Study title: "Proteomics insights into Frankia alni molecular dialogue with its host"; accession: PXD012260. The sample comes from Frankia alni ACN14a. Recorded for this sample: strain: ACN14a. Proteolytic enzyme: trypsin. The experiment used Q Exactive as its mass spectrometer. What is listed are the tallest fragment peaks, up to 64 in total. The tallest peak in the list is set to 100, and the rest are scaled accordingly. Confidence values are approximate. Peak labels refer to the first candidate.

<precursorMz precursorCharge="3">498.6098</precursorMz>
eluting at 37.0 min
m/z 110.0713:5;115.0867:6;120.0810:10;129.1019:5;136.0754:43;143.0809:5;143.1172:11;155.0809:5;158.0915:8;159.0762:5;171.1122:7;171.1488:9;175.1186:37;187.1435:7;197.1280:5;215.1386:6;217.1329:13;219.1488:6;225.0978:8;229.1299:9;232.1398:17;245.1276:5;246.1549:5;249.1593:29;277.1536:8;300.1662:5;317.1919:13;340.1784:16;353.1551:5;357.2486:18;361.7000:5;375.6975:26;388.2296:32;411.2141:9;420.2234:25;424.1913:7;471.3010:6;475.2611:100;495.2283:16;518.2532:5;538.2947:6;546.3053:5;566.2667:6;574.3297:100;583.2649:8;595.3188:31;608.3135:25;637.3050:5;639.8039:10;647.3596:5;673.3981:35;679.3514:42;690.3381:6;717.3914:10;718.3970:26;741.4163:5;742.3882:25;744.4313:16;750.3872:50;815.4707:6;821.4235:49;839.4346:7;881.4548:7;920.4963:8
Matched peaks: 110.0713 (Imm-H); 115.0867 (internal-AA-CO); 143.0809 (internal-AA); 143.1172 (internal-AV-CO); 158.0915 (y1-NH3); 159.0762 (internal-SA); 171.1122 (internal-AV); 175.1186 (y1); 225.0978 (b2); 229.1299 (y2-NH3); 246.1549 (y2); 300.1662 (y3-NH3); 317.1919 (y3); 340.1784 (b7++); 353.1551 (b3); 375.6975 (b8++); 388.2296 (y4); 411.2141 (b9++); 424.1913 (b4); 475.2611 (y5); 495.2283 (b5); 574.3297 (y6); 608.3135 (b6); 673.3981 (y7); 679.3514 (b7); 744.4313 (y8); 750.3872 (b8); 815.4707 (y9); 821.4235 (b9); 920.4963 (b10)
Match: SHQAALAAAVVSAAAR, probability 99%
Precursor mass error: -2.3 ppm; Intensity explained: 63%; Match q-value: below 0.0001; Protein match: TetR-family transcriptional regulator (FRAAL3566, Q0RJV1); Species: Frankia alni; Measured neutral mass: 1492.808 Da; Stretches of unproven order: S1-H2